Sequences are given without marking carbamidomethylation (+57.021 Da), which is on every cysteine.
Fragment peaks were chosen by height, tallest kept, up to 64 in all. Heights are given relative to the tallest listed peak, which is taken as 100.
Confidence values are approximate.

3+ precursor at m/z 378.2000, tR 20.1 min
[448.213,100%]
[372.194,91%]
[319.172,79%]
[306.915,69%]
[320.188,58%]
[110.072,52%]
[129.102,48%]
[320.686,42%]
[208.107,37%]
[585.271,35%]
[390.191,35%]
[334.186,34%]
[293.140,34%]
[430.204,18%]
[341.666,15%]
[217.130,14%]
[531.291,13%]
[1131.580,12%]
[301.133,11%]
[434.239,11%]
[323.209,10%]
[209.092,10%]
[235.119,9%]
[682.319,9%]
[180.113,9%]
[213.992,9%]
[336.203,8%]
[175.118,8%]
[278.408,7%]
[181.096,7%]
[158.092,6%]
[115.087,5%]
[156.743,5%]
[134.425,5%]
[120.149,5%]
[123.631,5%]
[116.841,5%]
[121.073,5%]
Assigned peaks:
175.118 y1
319.172 y3
448.213 y4
585.271 y5
293.140 y5 2+
682.319 y6
341.666 y6 2+
390.191 y7 2+
158.092 y1-NH3
430.204 y4-H2O
208.107 b2-H2O
209.092 b2-NH3
336.203 b3-H2O
434.239 b4-NH3
217.130 b4-H2O 2+
531.291 b5-NH3
334.186 b6-H2O 2+
372.194 parent-H2O 3+
235.119 PH internal
110.072 immonium H
Candidate: QPKPPHEGSR, 99%
Mods: none | Elemental formula: C48H77N17O15 | Mass error: -0.3 ppm | Matched intensity: 66% | Protein: Zinc transporter ZIP4 (SLC39A4, Q6P5W5) | Position in protein: 461-470 | Protein's organism: Homo sapiens | Order not fixed by the main ion series: Q1-K3, G8-S9

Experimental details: Sample species: Homo sapiens. The peptides come from proteins digested with trypsin. Fragment ions were generated by HCD.